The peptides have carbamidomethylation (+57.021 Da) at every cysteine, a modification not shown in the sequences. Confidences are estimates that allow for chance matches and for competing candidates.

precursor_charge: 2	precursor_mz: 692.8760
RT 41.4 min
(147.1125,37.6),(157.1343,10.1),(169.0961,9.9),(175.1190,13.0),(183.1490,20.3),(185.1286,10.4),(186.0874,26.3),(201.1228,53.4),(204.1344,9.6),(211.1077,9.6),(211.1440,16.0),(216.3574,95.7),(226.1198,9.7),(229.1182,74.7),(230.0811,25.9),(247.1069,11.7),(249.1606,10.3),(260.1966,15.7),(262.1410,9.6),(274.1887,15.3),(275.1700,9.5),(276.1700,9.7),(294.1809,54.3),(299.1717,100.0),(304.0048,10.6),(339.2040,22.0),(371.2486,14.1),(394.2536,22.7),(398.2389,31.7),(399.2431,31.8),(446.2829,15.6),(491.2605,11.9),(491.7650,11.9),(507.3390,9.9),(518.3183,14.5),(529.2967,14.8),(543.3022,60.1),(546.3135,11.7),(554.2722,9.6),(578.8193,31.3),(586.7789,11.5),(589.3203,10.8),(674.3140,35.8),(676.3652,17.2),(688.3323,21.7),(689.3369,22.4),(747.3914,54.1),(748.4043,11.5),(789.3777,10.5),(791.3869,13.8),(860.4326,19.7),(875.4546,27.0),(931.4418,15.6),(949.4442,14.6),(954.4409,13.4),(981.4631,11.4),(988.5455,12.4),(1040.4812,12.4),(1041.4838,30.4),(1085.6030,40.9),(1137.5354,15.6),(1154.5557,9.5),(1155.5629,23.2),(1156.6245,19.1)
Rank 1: EVAPLQASTGGVAGK
Posterior probability: 0.99
Modified residues: none
Molecular formula: C59H101N17O21
Calculated monoisotopic mass: 1383.7358 Da
Precursor error: +1.2 ppm
Matched intensity: 34%
Bonds covered: 10 of 14
Observed mass: 1383.737 Da
Order taken from the database: E1-V2, T9-V12
Marked peaks: 147.1125 -> y1; 204.1344 -> y2; 275.1700 -> y3; 589.3203 -> y7; 676.3652 -> y8; 747.3914 -> y9; 875.4546 -> y10; 988.5455 -> y11; 1085.6030 -> y12; 543.3022 -> y12^2; 1156.6245 -> y13; 578.8193 -> y13^2; 229.1182 -> b2; 211.1077 -> b2-H2O; 201.1228 -> a2; 339.2040 -> int. PLQ

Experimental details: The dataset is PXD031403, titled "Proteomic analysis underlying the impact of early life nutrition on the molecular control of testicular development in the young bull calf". Species of origin: Bos taurus. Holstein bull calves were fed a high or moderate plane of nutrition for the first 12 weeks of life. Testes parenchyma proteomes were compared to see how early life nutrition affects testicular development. Conditions of this sample: material: testes parenchyma. Peptides were produced with trypsin as the protease. Instrument: Q Exactive, HCD.